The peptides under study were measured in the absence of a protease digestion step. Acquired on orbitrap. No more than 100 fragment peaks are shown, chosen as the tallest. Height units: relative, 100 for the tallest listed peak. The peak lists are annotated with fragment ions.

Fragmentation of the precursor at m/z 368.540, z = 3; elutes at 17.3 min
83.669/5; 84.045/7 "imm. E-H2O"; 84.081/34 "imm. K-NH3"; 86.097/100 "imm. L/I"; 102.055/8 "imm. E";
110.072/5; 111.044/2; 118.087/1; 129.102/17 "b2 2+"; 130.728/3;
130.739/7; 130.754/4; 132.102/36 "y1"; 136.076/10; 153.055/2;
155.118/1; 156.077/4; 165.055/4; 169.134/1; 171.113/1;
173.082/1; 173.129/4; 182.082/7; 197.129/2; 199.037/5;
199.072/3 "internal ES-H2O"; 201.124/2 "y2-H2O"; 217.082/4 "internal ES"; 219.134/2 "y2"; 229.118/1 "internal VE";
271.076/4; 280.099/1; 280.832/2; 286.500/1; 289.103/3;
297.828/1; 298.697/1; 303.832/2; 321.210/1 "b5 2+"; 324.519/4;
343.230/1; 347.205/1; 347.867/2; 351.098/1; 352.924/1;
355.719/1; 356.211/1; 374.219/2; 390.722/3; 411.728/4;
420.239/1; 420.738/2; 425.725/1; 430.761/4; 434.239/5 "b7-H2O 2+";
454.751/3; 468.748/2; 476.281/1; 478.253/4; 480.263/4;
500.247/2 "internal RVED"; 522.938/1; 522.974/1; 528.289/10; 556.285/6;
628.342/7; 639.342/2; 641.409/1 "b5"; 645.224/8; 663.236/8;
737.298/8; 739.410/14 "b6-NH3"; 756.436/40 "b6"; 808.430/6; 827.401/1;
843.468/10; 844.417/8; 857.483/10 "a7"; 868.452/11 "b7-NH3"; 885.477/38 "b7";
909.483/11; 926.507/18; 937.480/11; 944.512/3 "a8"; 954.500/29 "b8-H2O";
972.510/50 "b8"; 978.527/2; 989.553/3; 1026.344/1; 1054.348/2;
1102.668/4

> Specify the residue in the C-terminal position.
Residue: leucine or isoleucine (L/I).

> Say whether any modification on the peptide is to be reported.
Modifications to report: none.

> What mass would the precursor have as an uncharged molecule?
It comes to 1102.598 Da, via (m/z − 1.00728) × 3.

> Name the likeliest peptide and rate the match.
KKRVEDESL (0.98)

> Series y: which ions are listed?
y1 and y2.

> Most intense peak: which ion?
The peak at m/z 86.097 is the ion imm. L/I, which here means the immonium ion of leucine or isoleucine.